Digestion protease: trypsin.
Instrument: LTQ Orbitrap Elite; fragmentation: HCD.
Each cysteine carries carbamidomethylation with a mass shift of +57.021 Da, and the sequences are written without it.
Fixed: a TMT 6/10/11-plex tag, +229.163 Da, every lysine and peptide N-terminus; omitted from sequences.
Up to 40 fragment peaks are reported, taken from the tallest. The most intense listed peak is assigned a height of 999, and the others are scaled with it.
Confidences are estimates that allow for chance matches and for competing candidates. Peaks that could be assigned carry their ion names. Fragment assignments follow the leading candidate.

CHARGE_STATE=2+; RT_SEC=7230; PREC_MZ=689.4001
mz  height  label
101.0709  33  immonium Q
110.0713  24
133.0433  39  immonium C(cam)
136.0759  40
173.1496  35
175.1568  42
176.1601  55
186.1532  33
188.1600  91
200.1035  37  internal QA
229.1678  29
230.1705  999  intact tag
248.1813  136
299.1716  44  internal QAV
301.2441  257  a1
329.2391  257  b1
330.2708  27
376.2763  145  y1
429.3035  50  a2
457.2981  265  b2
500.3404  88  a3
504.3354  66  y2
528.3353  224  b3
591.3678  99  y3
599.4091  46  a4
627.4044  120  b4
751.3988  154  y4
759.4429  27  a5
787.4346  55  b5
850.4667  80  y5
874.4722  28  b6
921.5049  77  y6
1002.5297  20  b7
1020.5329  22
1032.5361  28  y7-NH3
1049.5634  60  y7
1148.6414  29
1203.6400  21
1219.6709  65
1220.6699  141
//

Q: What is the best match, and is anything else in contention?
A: VQAVCSQK
Posterior probability: 99%
Next best: -